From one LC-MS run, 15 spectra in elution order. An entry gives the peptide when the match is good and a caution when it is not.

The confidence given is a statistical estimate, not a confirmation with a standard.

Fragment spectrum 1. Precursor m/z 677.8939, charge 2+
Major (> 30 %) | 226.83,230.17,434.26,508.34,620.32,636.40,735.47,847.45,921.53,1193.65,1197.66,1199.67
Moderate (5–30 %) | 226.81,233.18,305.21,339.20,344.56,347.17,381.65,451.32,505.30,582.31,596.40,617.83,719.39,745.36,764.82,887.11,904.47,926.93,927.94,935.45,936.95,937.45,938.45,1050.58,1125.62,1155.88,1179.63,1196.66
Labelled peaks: y1 +K[+304.2071] (451.32); y2 +G (508.34); y3 +Q (636.40); y4 +V (735.47); y6 +AN[+0.9840] (921.53); b1 +[+304.2071]-E (434.26); b2 +A (505.30); b3 +N[+0.9840] (620.32); b4 +V (719.39); b5 +Q (847.45); b6 +G (904.47); intact tag (305.21)
Possible peptides: {"[+304.2071]-EAN[+0.9840]VQGK[+304.2071]": 0.99}
Chemical formula: C46[13C]14H101N11[15N]4O19
Mass error: -1.2 ppm
Share of listed intensity explained: 37%
Backbone bonds with an ion: 6 of 6
Observed mass: 1353.773 Da

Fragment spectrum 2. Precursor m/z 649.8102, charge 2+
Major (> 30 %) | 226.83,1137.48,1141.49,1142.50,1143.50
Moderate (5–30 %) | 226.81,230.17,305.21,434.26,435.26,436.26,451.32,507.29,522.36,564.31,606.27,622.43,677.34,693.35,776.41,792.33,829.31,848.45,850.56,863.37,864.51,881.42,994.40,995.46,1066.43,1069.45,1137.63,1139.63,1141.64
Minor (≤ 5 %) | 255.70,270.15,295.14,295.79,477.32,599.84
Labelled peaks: y5 (606.27); y7 +GQ[+0.9840] (792.33); y8 +A (863.37); b1 +[+304.2071]-M (436.26); b2 +A (507.29); b3 +G (564.31); b4 +Q[+0.9840] (693.35); b6 +MG (881.42); b7 +N (995.46); intact tag (305.21)
Possible peptides: {"[+304.2071]-MAGQ[+0.9840]MGNER": 0.99}
Chemical formula: C45[13C]7H88N14[15N]2O18S2
Mass error: -1.6 ppm
Share of listed intensity explained: 17%
Backbone bonds with an ion: 6 of 8
Observed mass: 1297.606 Da

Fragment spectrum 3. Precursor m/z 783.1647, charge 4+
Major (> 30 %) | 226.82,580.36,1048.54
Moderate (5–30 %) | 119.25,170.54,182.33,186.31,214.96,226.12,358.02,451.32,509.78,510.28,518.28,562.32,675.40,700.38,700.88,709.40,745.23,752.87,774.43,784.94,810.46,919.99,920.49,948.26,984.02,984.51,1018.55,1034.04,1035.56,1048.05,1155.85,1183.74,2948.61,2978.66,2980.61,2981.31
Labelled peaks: y1 +K[+304.2071] (451.32); y2 +E (580.36); y3 +E (709.40); y4 +T (810.46); y6 +PQ (1035.56); y6++ (518.28); b2 +[+304.2071]-Q[+0.9840]Q (562.32); b3 +I (675.40); b6 +TQN (1018.55); b9++ +PQR (700.38); b13++ (919.99); b14++ +Q (984.02); b15++ +Q (1048.05); y5-H2O (920.49); y6-NH3++ (509.78); int. PQ (226.12); b9++ iso1 (700.88); b14++ iso1 (984.51); b15++ iso1 (1048.54)
Possible peptides: {"[+304.2071]-Q[+0.9840]QITQNPQRPVNEQQPQTEEK[+304.2071]": 0.60, "[+304.2071]-QQ[+0.9840]ITQNPQRPVNEQQPQTEEK[+304.2071]": 0.35}
The doubt is over which residue is modified.
Observed mass: 3128.630 Da

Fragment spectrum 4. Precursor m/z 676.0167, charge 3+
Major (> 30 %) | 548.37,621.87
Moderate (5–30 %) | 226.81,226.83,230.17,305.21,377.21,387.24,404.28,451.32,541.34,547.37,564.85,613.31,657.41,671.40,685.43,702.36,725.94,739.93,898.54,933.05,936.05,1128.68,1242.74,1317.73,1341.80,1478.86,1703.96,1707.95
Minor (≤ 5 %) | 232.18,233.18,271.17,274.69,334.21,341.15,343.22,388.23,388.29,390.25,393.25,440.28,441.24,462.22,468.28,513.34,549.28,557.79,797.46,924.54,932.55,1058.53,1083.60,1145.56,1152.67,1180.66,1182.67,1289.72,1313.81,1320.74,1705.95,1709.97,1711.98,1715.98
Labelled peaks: y6 (702.36); y9 +EQV (1058.53); y10 +S (1145.56); b1 +[+304.2071]-V (404.28); b2 +H (541.34); b2++ (271.17); b4++ +PD (377.21); b5++ +Q (441.24); b7++ +SE (549.28); b8++ +Q (613.31); a2 (513.34); intact tag (305.21)
Possible peptides: {"[+304.2071]-VHPDQSEQVPGMIER": 0.90}
Chemical formula: C80[13C]7H141N23[15N]2O28S
Mass error: +0.4 ppm
Share of listed intensity explained: 14%
Backbone bonds with an ion: 8 of 14
Observed mass: 2025.028 Da

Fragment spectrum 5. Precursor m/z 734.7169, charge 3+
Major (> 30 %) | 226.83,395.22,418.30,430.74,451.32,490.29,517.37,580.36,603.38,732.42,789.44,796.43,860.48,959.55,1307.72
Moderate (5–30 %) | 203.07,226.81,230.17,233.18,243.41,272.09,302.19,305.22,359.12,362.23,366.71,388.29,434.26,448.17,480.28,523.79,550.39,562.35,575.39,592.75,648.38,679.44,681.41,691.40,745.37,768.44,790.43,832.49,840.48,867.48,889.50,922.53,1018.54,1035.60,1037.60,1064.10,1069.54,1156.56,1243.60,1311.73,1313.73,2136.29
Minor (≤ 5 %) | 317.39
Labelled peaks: y1 +K[+304.2071] (451.32); y2 +E (580.36); y3 +T (681.41); y4 +S[+27.9949] (796.43); y5 +A (867.48); y7 +SD (1069.54); y8 +S (1156.56); y9 +S (1243.60); b1 +[+304.2071]-G (362.23); b2 +Q (490.29); b3 +I (603.38); b4 +E (732.42); b5 +G (789.44); b6 +A (860.48); b7 +V (959.55); y2-H2O (562.35); a3 (575.39); a6 (832.49); int. SD (203.07); intact tag (305.22)
Possible peptides: {"[+304.2071]-GQIEGAVSSSDAS[+27.9949]TEK[+304.2071]": 0.80}
Observed mass: 2201.129 Da

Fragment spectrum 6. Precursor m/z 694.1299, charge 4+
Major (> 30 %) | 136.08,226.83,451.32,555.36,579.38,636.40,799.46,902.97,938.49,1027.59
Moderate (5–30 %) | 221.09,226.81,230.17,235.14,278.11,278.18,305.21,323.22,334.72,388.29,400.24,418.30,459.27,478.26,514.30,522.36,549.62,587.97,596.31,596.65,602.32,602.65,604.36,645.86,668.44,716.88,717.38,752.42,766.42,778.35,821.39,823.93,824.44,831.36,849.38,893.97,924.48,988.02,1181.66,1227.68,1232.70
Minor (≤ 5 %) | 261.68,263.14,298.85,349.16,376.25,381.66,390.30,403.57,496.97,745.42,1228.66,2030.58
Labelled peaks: y1 +K[+304.2071] (451.32); y2 +A (522.36); y2++ (261.68); y3 +G (579.38); y4 +G (636.40); y5 +Y (799.46); b1 +[+304.2071]-L (418.30); b2 +H (555.36); b2++ (278.18); b3 +I (668.44); b3++ (334.72); b4++ +M (400.24); b6 +LD (1027.59); b6++ (514.30); b8 +PG (1181.66); b11++ +HGG (716.88); b11+++ (478.26); b12++ +V (766.42); b13++ +D (823.93); b13+++ (549.62); b15++ +TG (902.97); b15+++ (602.32); b16++ +A (938.49); b17++ +V (988.02); b15-H2O++ (893.97); a1 (390.30); int. YG (221.09); int. VY-CO (235.14); int. VY (263.14); int. YGG (278.11); Y immonium (136.08); intact tag (305.21); b15+++ iso1 (602.65); b11++ iso1 (717.38); b13++ iso1 (824.44)
Possible peptides: {"[+304.2071]-LHIMLDPGHGGVDTGAVYGGAK[+304.2071]": 0.99}
Chemical formula: C111[13C]14H199N29[15N]4O35S
Mass error: +1.0 ppm
Share of listed intensity explained: 75%
Backbone bonds with an ion: 16 of 21
Observed mass: 2772.490 Da

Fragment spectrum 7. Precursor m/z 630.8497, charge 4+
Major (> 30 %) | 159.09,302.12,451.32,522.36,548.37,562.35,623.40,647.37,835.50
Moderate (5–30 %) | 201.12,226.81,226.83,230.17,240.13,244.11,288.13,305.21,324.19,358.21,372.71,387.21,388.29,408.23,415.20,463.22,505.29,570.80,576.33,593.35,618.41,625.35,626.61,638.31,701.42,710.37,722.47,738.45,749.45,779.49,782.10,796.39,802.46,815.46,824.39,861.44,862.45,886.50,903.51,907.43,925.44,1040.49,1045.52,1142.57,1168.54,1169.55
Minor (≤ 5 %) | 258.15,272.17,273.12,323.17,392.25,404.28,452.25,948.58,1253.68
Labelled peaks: y1 +K[+304.2071] (451.32); y2 +P (548.37); y3 +W[+3.9949] (738.45); y4 +P (835.50); y5 +L (948.58); y8++ +PGM[+15.9949] (625.35); b2 +[+304.2071]-AE (505.29); b3 +A (576.33); b4 +A (647.37); b6 +PA (815.46); b7 +A (886.50); y8-CH4SO++ (593.35); b12-H2O (1253.68); int. AAP (240.13); int. TGGG (273.12); int. PGM[+15.9949] (302.12); int. IPGM[+15.9949] (415.20); W immonium (159.09); intact tag (305.21)
Possible peptides: {"[+304.2071]-AEAAPAATGGGIPGM[+15.9949]LPW[+3.9949]PK[+304.2071]": 0.50, "[+304.2071]-AEAAPAATGGGIP[+15.9949]GMLPW[+3.9949]PK[+304.2071]": 0.40}
The doubt is over which residue is modified.
Observed mass: 2519.370 Da

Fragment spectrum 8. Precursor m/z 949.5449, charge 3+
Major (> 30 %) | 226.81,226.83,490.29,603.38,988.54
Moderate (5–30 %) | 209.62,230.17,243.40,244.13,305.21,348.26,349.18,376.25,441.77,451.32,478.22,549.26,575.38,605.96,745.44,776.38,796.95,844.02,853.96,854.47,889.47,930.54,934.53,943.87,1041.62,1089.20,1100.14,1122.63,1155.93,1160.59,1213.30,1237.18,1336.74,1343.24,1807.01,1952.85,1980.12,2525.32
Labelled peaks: y3 +SSR (349.18); y4 +E (478.22); y5 +A (549.26); y7 +QV (776.38); y8 +I (889.47); y9 +V (988.54); y11 +GD (1160.59); y12++ +K[+304.2071] (796.95); y13++ +N (853.96); y18++ (1122.63); b1 +[+304.2071]-A (376.25); b2 +N (490.29); b3 +I (603.38); b7 (1041.62); b10++ +VNK[+304.2071] (844.02); b15++ (1100.14); b20++ (1336.74); a1 (348.26); a3 (575.38); precursor-NH3+++ (943.87); intact tag (305.21); y13++ iso1 (854.47)
Possible peptides: {"[+304.2071]-ANIPS[+27.9949]ILVNK[+304.2071]GDVIQVAESSR": 0.85}
Chemical formula: C112[13C]14H214N30[15N]4O39
Mass error: -1.0 ppm
Share of listed intensity explained: 58%
Backbone bonds with an ion: 15 of 20
Observed mass: 2845.613 Da

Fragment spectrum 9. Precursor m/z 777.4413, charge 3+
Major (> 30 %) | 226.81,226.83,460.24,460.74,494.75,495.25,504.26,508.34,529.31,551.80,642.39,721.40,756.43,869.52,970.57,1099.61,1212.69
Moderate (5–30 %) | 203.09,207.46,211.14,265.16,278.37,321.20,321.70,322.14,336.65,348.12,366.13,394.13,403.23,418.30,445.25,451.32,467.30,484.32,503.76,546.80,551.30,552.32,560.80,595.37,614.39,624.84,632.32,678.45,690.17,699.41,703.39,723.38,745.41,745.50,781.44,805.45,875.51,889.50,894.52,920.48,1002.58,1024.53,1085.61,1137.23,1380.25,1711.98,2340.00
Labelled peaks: y1 +K[+304.2071] (451.32); y2 +G (508.34); y3 +S (595.37); y5 +S[+27.9949]A (781.44); y6 +L (894.52); y13++ (805.45); b4 (721.40); b6 +PA (889.50); b7 +I (1002.58); b4-H2O (703.39); b8-H2O (1085.61)
Possible peptides: {"[+304.2071]-TESVPAITYGLLS[+27.9949]ASGK[+304.2071]": 0.85}
Chemical formula: C92[13C]14H174N20[15N]4O33
Mass error: -0.2 ppm
Share of listed intensity explained: 16%
Backbone bonds with an ion: 8 of 16
Observed mass: 2329.302 Da

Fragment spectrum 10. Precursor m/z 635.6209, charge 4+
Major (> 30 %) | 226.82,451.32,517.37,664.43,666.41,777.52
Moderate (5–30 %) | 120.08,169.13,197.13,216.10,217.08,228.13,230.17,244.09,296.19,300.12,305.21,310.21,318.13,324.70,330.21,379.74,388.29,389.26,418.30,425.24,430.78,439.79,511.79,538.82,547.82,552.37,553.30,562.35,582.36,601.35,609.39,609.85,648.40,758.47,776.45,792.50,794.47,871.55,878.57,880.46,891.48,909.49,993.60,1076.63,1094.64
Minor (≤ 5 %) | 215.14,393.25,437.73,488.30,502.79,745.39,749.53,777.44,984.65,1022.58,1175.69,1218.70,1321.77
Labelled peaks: y1 +K[+304.2071] (451.32); y2 +T (552.37); y3 +G (609.39); y4 +G (666.41); y5 +Q (794.47); y6 +N[+0.9840] (909.49); y7 +I (1022.58); y7++ (511.79); y9 +PV (1218.70); y9++ (609.85); b1 +[+304.2071]-L (418.30); b2 +V (517.37); b3 +F (664.43); b4 +I (777.52); b5 +T (878.57); b6 +D (993.60); b7 +T (1094.64); b9 +VQ (1321.77); y3-H2O++ (296.19); y4-H2O (648.40); y4-H2O++ (324.70); y5-H2O (776.45); y5-NH3 (777.44); y6-H2O (891.48); y7-H2O++ (502.79); b7-H2O (1076.63); b8-H2O (1175.69); a4 (749.53); int. PV-CO (169.13); int. PV (197.13); int. IT (215.14); int. GGT (216.10); int. TD (217.08); int. VQ (228.13); int. N[+0.9840]Q (244.09); int. TDT-H2O (300.12); int. PVI (310.21); int. TDT (318.13); int. PVIN[+0.9840] (425.24); int. PVIN[+0.9840]Q (553.30); F immonium (120.08); intact tag (305.21)
Possible peptides: {"[+304.2071]-LVFITDTVQPVIN[+0.9840]QGGTK[+304.2071]": 0.98}
Chemical formula: C103[13C]14H193N23[15N]4O34
Mass error: -0.4 ppm
Share of listed intensity explained: 74%
Backbone bonds with an ion: 15 of 17
Observed mass: 2538.454 Da

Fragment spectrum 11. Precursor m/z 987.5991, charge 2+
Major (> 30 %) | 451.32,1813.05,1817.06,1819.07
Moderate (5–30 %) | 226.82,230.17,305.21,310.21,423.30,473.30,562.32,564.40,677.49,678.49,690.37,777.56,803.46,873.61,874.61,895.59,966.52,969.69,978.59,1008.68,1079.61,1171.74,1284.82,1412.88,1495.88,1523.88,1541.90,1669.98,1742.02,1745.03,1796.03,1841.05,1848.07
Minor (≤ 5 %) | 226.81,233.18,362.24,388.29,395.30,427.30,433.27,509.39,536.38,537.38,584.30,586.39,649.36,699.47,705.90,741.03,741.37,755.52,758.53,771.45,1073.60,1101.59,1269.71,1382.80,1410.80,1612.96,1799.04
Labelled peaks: none made
Possible peptides: unidentified
Observed mass: 1973.184 Da

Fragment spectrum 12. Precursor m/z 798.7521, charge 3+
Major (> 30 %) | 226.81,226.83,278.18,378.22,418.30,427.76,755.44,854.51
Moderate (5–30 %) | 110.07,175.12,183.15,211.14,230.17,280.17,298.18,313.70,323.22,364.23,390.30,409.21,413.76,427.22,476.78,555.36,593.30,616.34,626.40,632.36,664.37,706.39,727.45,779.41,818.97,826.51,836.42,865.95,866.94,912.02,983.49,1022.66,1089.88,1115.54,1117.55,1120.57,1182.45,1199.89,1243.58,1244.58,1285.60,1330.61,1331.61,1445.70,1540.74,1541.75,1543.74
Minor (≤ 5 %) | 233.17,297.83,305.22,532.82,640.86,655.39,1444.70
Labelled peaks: y1 +R (175.12); y5 (616.34); y6 +Y (779.41); y7 +G (836.42); y8 +F (983.49); y10 +EM (1243.58); y11 +S (1330.61); y13 +PL (1540.74); b1 +[+304.2071]-I (418.30); b2 +H (555.36); b2++ (278.18); b3 +A (626.40); b3++ (313.70); b4 +E (755.44); b4++ (378.22); b5 +V (854.51); b5++ (427.76); b7++ +PL (532.82); b9++ +SE (640.86); b10++ +M (706.39); a1 (390.30); a5 (826.51); int. PL-CO (183.15); int. PL (211.14); int. PLS-H2O (280.17); int. PLS (298.18); int. PLSE (427.22); H immonium (110.07); intact tag (305.22); y10 iso1 (1244.58)
Possible peptides: {"[+304.2071]-IHAEVPLSEMFGYAT[+27.9949]QLR": 0.85}
Chemical formula: C102[13C]7H169N25[15N]2O31S
Mass error: -1.2 ppm
Share of listed intensity explained: 61%
Backbone bonds with an ion: 13 of 17
Observed mass: 2393.234 Da

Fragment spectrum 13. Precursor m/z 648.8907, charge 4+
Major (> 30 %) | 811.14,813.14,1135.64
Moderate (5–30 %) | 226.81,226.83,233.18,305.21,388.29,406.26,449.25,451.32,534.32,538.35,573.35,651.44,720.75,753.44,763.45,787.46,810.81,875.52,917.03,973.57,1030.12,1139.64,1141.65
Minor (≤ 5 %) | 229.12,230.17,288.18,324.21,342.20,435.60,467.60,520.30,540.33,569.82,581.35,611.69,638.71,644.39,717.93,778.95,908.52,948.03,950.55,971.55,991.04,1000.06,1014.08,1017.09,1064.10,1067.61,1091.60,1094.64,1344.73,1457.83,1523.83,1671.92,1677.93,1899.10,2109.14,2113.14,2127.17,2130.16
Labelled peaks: y1 +K[+304.2071] (451.32); y2 +S (538.35); y3 +L (651.44); y7++ (717.93); y8++ +A (753.44); y9+++ +I (540.33); y10+++ +V (573.35); y11++ +D (917.03); y11+++ (611.69); y12++ +I (973.57); y13++ +L (1030.12); b1 +[+304.2071]-T (406.26); b2 +Q (534.32); b5 +LID (875.52); b12++ (971.55); y11-NH3++ (908.52); precursor-H2O++++ (644.39); int. LID (342.20); intact tag (305.21)
Possible peptides: {"[+304.2071]-TQLIDVIAEK[+304.2071]AELSK[+304.2071] and a sodium ion in place of a proton (+21.982 Da), position not fixed by the fragments": 0.90}
Observed mass: 2591.534 Da

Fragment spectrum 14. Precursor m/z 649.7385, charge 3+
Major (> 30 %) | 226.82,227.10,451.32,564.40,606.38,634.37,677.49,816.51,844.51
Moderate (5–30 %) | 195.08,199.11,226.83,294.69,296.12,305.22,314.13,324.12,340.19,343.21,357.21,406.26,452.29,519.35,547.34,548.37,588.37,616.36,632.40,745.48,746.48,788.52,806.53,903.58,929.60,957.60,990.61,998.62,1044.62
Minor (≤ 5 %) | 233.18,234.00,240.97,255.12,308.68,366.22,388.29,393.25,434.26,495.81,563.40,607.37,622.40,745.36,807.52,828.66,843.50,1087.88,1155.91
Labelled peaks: none made
Possible peptides: unidentified
Observed mass: 1946.194 Da

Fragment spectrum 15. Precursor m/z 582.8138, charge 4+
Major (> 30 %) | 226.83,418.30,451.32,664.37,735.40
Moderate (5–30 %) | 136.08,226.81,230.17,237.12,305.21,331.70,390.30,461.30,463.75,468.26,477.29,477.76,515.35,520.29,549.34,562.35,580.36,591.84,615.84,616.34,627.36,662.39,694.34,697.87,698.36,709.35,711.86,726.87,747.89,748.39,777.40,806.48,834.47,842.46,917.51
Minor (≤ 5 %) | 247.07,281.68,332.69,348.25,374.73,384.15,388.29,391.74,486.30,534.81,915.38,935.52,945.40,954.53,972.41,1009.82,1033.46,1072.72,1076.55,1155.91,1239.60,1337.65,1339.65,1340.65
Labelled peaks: none made
Possible peptides: unassigned
Observed mass: 2327.226 Da

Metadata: The protease used was trypsin. Tandem mass spectra were obtained on Orbitrap Fusion Lumos.